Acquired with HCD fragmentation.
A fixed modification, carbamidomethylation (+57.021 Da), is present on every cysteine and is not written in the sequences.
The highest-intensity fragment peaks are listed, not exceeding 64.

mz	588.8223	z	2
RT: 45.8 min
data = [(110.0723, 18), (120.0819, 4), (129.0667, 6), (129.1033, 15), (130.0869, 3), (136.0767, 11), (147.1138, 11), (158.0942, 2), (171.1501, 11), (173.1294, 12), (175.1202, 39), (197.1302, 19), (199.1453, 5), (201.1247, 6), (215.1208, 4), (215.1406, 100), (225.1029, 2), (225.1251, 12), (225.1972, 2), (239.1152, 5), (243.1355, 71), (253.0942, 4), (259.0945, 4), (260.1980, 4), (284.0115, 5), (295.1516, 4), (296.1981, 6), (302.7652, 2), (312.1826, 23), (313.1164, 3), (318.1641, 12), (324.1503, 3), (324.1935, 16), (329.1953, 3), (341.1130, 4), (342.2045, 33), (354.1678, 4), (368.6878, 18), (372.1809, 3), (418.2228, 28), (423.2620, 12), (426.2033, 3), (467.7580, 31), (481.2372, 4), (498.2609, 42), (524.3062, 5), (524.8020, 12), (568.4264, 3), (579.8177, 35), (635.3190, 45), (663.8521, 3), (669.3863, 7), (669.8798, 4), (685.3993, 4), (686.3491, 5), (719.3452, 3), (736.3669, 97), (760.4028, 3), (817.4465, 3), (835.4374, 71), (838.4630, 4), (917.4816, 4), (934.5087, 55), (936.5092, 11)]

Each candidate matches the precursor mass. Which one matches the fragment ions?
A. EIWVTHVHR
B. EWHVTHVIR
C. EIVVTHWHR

C, namely EIVVTHWHR. Looking at matched b and y ions, we get 6 for A, 2 for B and 13 for C.

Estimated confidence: firm
Fragment matches: 110.07 (imm. H), 158.09 (y1-NH3), 171.15 (internal VV-CO), 173.13 (internal VT-CO), 175.12 (y1), 199.15 (internal VV), 201.12 (internal VT), 215.14 (a2), 225.13 (b2-H2O), 239.12 (internal TH), 243.14 (b2), 295.15 (y2-NH3), 312.18 (y2), 318.16 (y4 2+), 324.15 (internal HW), 324.19 (b3-H2O), 342.20 (b3), 368.69 (y5 2+), 418.22 (y6 2+), 423.26 (b4-H2O), 467.76 (y7 2+), 481.24 (y3-NH3), 498.26 (y3), 579.82 (precursor-H2O 2+), 635.32 (y4), 719.35 (y5-NH3), 736.37 (y5), 835.44 (y6), 917.48 (y7-NH3), 934.51 (y7)